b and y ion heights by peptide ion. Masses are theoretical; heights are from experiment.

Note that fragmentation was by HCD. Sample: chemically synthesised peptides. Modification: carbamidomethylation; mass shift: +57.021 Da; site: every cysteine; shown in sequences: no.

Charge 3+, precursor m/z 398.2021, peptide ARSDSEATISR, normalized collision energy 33
158.092 13 b3++
175.119 50 y1
228.146 11 b2
238.645 4 y4++
262.151 91 y2
315.178 6 b3
323.643 2 b6++
359.162 2 b7++
375.235 84 y3
430.204 84 b4
476.283 100 y4
517.237 75 b5
547.320 64 y5
646.279 99 b6
676.362 3 y6
717.316 22 b7

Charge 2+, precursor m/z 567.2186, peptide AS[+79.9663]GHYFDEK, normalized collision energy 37
147.113 61 y1
276.155 100 y2
391.182 27 y3
419.690 21 y6++
448.201 5 y7++
538.251 36 y4
701.314 61 y5
838.373 9 y6
895.394 2 y7

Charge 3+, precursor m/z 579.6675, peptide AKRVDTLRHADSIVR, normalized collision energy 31
175.119 57 y1
470.788 43 b8++
474.303 57 y4
570.336 57 b5
584.333 100 y10++
632.349 100 b11++
691.381 14 y12++
732.408 29 b13++
781.942 57 b14++
797.426 29 y7

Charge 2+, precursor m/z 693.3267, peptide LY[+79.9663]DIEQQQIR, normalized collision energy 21
175.119 40 y1
288.203 24 y2
357.121 55 b2
416.262 32 y3
472.148 64 b3
544.320 52 y4
585.232 62 b4
636.785 7 y9++
672.379 79 y5
714.275 42 b5
801.421 100 y6
842.333 22 b6
914.505 23 y7
970.392 14 b7
1029.532 58 y8
1098.450 14 b8
1211.534 25 b9
1272.562 7 y9

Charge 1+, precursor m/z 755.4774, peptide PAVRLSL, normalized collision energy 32
169.097 39 b2
268.166 29 b3
424.267 100 b4
488.319 15 y4
537.351 17 b5
587.388 7 y5
624.383 26 b6
658.425 7 y6

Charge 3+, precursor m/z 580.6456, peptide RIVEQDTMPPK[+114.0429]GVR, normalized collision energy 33
175.119 11 y1
331.209 2 y3
335.703 8 y5++
369.261 10 b3
371.198 4 b6++
384.230 77 y6++
421.722 6 b7++
449.750 2 y7++
498.303 10 b4
573.347 4 y4
626.362 9 b5
670.399 31 y5
741.389 30 b6
767.452 100 y6
842.437 37 b7
898.493 10 y7
973.477 22 b8

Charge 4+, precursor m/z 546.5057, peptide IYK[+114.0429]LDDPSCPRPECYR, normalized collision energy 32
175.119 5 y1
277.155 4 b2
441.197 11 y10+++
489.235 23 y7++
498.213 2 y3
519.293 7 b3
569.250 15 y8++
612.766 32 y9++
636.289 6 y14+++
661.292 100 y10++
690.644 4 y15+++
718.806 12 y11++
724.308 5 y5
747.404 2 b5
776.319 20 y12++
832.861 22 y13++
862.430 2 b6

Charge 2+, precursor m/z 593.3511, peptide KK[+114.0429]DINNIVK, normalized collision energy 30
147.113 88 y1
246.181 81 y2
371.240 21 b2
414.222 65 b6++
470.764 32 b7++
486.267 13 b3
529.304 25 y8++
599.351 11 b4
700.435 13 y6
713.394 21 b5
815.462 48 y7
827.437 100 b6
940.521 88 b7
1039.589 43 b8
1057.600 44 y8

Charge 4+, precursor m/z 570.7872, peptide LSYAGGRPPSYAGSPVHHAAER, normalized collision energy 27
175.119 3 y1
201.123 15 b2
292.151 2 y5++
360.680 4 y6++
364.187 5 b3
435.224 3 b4
446.236 3 y4
458.741 8 y8++
530.768 3 y10++
566.286 9 y11++
583.295 7 y5
596.968 8 y17+++
615.975 100 y18+++
639.654 85 y19+++
694.008 67 y20+++
720.354 4 y6
723.019 45 y21+++
788.387 2 y15++
819.422 2 y7
916.475 3 y8
958.977 2 y19++

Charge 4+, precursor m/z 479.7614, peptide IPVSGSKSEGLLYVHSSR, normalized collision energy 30
175.119 9 y1
211.144 13 b2
243.625 26 y4++
262.151 3 y2
293.159 15 y5++
310.213 4 b3
349.183 33 y3
374.690 20 y6++
416.551 2 y11+++
431.233 16 y7++
459.249 2 y12+++
471.748 6 b10++
486.242 68 y4
487.775 3 y8++
488.260 6 y13+++
507.267 13 y14+++
516.285 15 y9++
528.290 10 b11++
536.278 100 y15+++
569.300 60 y16+++
585.310 36 y5
601.651 39 y17+++
624.323 18 y11++
688.370 4 y12++
731.886 5 y13++
748.374 42 y6
760.397 9 y14++
803.913 35 y15++
853.447 6 y16++
861.458 13 y7
942.489 6 b10
1031.563 4 y9
1055.573 5 b11

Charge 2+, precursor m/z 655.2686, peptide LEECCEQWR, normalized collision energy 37
175.119 49 y1
243.134 63 b2
361.198 42 y2
372.177 6 b3
389.669 3 y5++
469.684 6 y6++
489.257 46 y3
618.299 42 y4
778.330 75 y5
938.361 74 y6
1067.403 100 y7
1196.446 30 y8

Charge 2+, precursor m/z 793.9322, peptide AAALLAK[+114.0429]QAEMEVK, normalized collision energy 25
143.081 8 b2
147.113 24 y1
214.119 54 b3
246.181 27 y2
327.203 70 b4
375.224 17 y3
440.287 44 b5
506.264 26 y4
511.324 24 b6
538.774 4 y8++
574.292 10 y9++
630.834 32 y10++
635.307 21 y5
671.345 4 b12++
687.376 29 y11++
706.344 34 y6
720.879 1 b13++
722.895 28 y12++
753.462 24 b7
758.414 6 y13++
834.403 48 y7
881.520 10 b8
952.557 9 b9
1076.541 61 y8
1081.600 11 b10
1147.578 100 y9
1212.641 7 b11
1260.662 53 y10
1341.683 9 b12
1373.746 6 y11
1440.751 10 b13
1444.783 1 y12

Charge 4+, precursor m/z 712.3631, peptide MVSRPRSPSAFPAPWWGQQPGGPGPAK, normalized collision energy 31
147.113 3 y1
315.203 5 y3
340.690 14 y8++
372.224 2 y4
469.277 9 y5
526.298 6 y6
535.282 3 b10++
583.320 10 y7
590.299 4 y12++
608.816 13 b11++
657.343 3 b12++
680.373 100 y8
692.861 86 b13++
723.027 5 b19+++
731.865 2 y14++
741.388 7 b14++
808.431 8 y9
834.427 99 b15++
927.467 17 b16++
936.490 7 y10
955.978 15 b17++
993.511 24 y11
1020.007 10 b18++
1084.036 6 b19++
1179.591 6 y12

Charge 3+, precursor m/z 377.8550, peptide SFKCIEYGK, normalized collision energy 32
147.113 44 y1
204.134 100 y2
235.108 10 b2
248.624 2 y4++
262.120 2 b4++
305.166 9 y5++
363.203 7 b3
367.198 78 y3
449.229 15 y7++
496.240 29 y4
522.763 2 y8++
523.233 42 b4
609.324 14 y5
636.317 8 b5
769.355 30 y6
897.450 3 y7